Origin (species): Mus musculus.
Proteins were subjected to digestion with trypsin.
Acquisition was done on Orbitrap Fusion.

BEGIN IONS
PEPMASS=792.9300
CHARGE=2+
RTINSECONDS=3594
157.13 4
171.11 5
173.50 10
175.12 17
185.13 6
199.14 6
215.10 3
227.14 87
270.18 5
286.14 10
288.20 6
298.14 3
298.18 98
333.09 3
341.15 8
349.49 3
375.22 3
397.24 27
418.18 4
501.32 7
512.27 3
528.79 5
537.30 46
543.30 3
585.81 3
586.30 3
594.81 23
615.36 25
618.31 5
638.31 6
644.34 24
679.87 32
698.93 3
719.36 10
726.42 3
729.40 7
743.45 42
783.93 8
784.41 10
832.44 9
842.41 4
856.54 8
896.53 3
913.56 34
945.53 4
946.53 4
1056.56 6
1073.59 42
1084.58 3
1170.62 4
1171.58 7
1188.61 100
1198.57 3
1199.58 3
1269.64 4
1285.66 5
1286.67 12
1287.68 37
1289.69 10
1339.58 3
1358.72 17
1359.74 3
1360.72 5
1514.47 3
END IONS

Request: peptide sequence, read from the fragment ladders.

Neutral mass 1583.845 Da (precursor m/z 792.9300, 2+).

Series: y; read from: C-terminus; start: water plus a proton (19.018):
y1 175.12: +156.10 = R
y2 288.20: +113.08 = L/I
y4 501.32: +213.12 = perhaps G + R, or N + V (order unknown)
y5 615.36: +114.04 = N
y6 743.45: +128.09 = K
y7 856.54: +113.09 = L/I
y8 913.56: +57.02 = G
y9 1073.59: +160.03 = C(+57.02)
y10 1188.61: +115.02 = D
y11 1287.68: +99.07 = V
y12 1358.72: +71.04 = A
Step from the final y ion to the whole peptide (MH+): 226.13 = a stretch that the mass alone does not identify

Here is the b series, read from the N-terminus and starting from a proton (1.007):
b 227.14: +226.13 = a stretch that the mass alone does not identify
b 298.18: +71.04 = A
b 397.24: +99.06 = V
b 512.27: +115.03 = D
b 842.41: +330.14 = a stretch that the mass alone does not identify

Result: [gap 226.13]AVDC(cam)GLKN[gap 213.12]LR, incomplete where a mass is shown. Each L may be isoleucine.

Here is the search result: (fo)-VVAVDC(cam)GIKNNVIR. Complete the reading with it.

226.13: (fo)-VV, 226.132 by calculation
213.12: NV, 213.111 by calculation
The whole peptide comes to 1583.845 Da, against 1583.845 measured.

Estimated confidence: strong
Peak annotations: 171.11 -> int. VA, 175.12 -> y1, 199.14 -> a2, 215.10 -> int. VD, 227.14 -> b2, 270.18 -> a3, 286.14 -> int. AVD, 288.20 -> y2, 298.18 -> b3, 333.09 -> int. DC(cam)G, 397.24 -> b4, 501.32 -> y4, 512.27 -> b5, 528.79 -> y9-NH3++, 537.30 -> y9++, 585.81 -> y10-H2O++, 586.30 -> y10-NH3++, 594.81 -> y10++, 615.36 -> y5, 644.34 -> y11++, 679.87 -> y12++, 726.42 -> y6-NH3, 729.40 -> y13++, 743.45 -> y6, 783.93 -> parent-H2O++, 784.41 -> parent-NH3++, 842.41 -> b8, 856.54 -> y7, 896.53 -> y8-NH3, 913.56 -> y8, 1056.56 -> y9-NH3, 1073.59 -> y9, 1171.58 -> y10-NH3, 1188.61 -> y10, 1287.68 -> y11, 1358.72 -> y12